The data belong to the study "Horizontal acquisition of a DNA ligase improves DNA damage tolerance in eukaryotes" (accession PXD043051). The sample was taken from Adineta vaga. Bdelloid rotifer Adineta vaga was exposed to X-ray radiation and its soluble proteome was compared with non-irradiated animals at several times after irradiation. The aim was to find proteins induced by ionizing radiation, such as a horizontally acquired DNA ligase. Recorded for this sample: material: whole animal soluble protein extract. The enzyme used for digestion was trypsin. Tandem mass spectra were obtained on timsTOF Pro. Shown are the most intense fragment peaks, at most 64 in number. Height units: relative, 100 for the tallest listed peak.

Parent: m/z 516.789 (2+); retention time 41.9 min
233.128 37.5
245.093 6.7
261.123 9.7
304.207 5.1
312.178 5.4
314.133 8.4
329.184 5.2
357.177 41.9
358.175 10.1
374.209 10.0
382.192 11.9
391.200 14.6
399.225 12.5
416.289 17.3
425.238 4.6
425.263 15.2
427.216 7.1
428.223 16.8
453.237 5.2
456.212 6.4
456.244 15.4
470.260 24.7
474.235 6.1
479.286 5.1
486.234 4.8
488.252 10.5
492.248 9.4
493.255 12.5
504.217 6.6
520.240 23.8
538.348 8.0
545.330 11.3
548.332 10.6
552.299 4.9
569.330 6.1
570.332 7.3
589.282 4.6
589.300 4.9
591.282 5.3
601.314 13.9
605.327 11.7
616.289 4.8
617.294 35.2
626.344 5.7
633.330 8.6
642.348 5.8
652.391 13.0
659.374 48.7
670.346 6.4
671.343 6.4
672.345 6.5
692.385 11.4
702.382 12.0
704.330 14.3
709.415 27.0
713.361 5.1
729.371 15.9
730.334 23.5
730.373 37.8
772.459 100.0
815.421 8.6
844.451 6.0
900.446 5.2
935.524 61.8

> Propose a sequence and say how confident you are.
1. PYINELVGK: 99%

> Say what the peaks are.
233.128: a2
261.123: b2
357.177: internal INE
374.209: b3
391.200: internal YIN
399.225: internal ELVG
416.289: y4
456.244: internal NELV
470.260: internal INEL
488.252: b4
520.240: internal YINE
545.330: y5
589.300: a5
617.294: b5
642.348: y6-NH3
659.374: y6
702.382: a6
730.373: b6
772.459: y7
935.524: y8

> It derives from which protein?
Sm protein F (EDS130_LOCUS30245, A0A816HP36, Adineta ricciae), residues 14 to 22; it is shared, with other genes numbering 1.